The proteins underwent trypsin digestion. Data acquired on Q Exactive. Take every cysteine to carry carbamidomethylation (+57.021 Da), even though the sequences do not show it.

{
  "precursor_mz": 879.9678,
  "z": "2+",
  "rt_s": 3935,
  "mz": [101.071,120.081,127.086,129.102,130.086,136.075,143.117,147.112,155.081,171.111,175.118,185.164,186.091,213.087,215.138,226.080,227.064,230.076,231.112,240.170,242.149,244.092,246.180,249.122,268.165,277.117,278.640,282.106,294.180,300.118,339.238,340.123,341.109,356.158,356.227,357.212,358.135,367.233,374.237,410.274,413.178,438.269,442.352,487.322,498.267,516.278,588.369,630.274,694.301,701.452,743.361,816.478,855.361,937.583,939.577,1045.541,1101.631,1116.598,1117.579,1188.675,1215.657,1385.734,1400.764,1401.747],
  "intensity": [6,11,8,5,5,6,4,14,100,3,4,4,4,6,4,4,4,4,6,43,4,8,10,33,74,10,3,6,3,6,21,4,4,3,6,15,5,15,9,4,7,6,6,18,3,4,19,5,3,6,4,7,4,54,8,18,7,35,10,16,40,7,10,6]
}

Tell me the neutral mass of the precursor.
Neutral mass: 1757.921 Da; formula: (m/z − 1.00728) × 2.

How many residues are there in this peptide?
16 amino acid residues.

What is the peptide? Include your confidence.
EFPGIVANDDITLQVK
Confidence: 99%

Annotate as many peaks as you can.
Imm-Q: 101.071
Imm-F: 120.081
y1-H2O: 129.102
y1-NH3: 130.086
y1: 147.112
y2: 246.180
a2: 249.122
internal PGI: 268.165
b2: 277.117
b3-H2O: 356.158
y3-H2O: 356.227
y3-NH3: 357.212
internal PGIV: 367.233
y3: 374.237
b4-H2O: 413.178
internal PGIVA: 438.269
y4: 487.322
y5: 588.369
y6: 701.452
y7: 816.478
y9: 1045.541
y11: 1215.657

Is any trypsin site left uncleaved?
Zero missed sites.